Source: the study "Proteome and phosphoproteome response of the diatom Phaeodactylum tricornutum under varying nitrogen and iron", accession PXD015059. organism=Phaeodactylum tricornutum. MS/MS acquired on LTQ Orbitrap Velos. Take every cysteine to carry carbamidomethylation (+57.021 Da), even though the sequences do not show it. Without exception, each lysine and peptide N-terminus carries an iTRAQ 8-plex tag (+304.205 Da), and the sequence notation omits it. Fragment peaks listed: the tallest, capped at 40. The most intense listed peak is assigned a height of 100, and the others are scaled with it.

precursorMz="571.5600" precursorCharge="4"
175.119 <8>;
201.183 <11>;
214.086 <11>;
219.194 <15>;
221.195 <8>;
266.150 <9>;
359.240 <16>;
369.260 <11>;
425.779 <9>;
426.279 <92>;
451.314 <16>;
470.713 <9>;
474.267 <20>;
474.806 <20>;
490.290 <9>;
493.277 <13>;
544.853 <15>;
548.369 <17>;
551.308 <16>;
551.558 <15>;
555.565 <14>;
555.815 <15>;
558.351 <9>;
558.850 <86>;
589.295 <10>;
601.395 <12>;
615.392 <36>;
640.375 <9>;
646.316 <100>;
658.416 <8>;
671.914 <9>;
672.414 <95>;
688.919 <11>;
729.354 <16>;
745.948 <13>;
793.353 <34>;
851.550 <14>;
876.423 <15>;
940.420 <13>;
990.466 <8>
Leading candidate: KNPPAINFM(+15.99)GDDLAR
How sure: 99%
Alternatives: -
Modified residues: oxidation on M9
Elemental formula: C86[13C]14H163N27[15N]2O29S
Matched intensity: 77%
Cleavages seen: 12 of 14
Stretches of unproven order: P4-A5, L13-A14
What each peak is: 175.12 = y1, 266.15 = int. PPA, 359.24 = y3, 369.26 = b1²⁺, 426.28 = b2²⁺, 470.71 = y8²⁺, 474.27 = y4, 474.81 = b3²⁺, 493.28 = int. PPAIN, 555.57 = precursor-CH4SO⁴⁺, 555.82 = precursor-CH4SO⁴⁺ iso1, 558.85 = b5²⁺, 589.30 = y5, 615.39 = b6²⁺, 646.32 = y6, 672.41 = b7²⁺, 729.35 = y7-CH4SO, 745.95 = b8²⁺, 793.35 = y7, 851.55 = b2, 876.42 = y8-CH4SO, 940.42 = y8, 990.47 = y9-CH4SO